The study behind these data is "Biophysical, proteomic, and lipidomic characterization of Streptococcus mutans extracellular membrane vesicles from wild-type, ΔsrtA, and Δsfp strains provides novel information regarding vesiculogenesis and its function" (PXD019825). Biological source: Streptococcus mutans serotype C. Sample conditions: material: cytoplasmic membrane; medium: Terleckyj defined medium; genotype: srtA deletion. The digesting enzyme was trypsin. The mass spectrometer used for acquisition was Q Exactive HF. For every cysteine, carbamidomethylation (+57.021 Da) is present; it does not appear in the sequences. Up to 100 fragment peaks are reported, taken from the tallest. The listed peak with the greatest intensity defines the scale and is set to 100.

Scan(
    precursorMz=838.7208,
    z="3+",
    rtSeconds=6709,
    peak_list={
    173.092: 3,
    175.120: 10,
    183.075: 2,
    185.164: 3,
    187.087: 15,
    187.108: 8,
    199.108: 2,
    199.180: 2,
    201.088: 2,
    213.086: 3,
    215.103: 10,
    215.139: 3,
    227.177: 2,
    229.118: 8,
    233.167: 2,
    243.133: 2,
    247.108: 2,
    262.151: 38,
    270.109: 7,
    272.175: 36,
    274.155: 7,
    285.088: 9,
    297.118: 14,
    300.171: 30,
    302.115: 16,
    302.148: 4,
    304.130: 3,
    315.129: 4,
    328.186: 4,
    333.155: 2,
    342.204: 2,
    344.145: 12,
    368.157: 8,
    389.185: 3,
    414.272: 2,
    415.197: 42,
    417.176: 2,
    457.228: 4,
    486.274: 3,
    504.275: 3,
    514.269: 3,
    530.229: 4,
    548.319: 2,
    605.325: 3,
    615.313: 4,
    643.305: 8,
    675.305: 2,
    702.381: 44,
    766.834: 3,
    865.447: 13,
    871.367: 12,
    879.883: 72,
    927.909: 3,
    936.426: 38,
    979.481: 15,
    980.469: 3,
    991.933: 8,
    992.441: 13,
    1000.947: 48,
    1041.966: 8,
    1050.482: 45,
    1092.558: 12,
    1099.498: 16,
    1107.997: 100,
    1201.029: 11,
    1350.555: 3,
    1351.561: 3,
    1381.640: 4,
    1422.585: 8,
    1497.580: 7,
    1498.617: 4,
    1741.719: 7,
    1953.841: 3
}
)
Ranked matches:
1) LWDVEIPEECELNYPTLESR with a sodium ion in place of a proton (+21.982 Da) (unlocalised) - 90%
Protein match: Alpha-1,4 glucan phosphorylase (IGS65_001035, A0AAX1K3M9); Location: 230-249; Neutral mass: 2513.141 Da
Fragment annotation:
175.120: y1
262.151: y2
504.275: y4
605.325: y5
702.381: y6
865.447: y7
979.481: y8
1092.558: y9
1381.640: y11
766.834: y12^2+
879.883: y14^2+
936.426: y15^2+
1000.947: y16^2+
1050.482: y17^2+
1107.997: y18^2+
1201.029: y19^2+
300.171: b2
415.197: b3
514.269: b4
643.305: b5
1422.585: b11
486.274: y4-H2O
1741.719: y14-NH3
871.367: y14-NH3^2+
927.909: y15-NH3^2+
991.933: y16-H2O^2+
992.441: y16-NH3^2+
1041.966: y17-NH3^2+
272.175: a2
615.313: a5
187.108: DV-CO internal
199.108: PT internal
215.103: DV internal
215.139: TL internal
229.118: VE internal
243.133: EI internal
302.115: WD internal
342.204: VEI internal
344.145: DVE internal
457.228: DVEI internal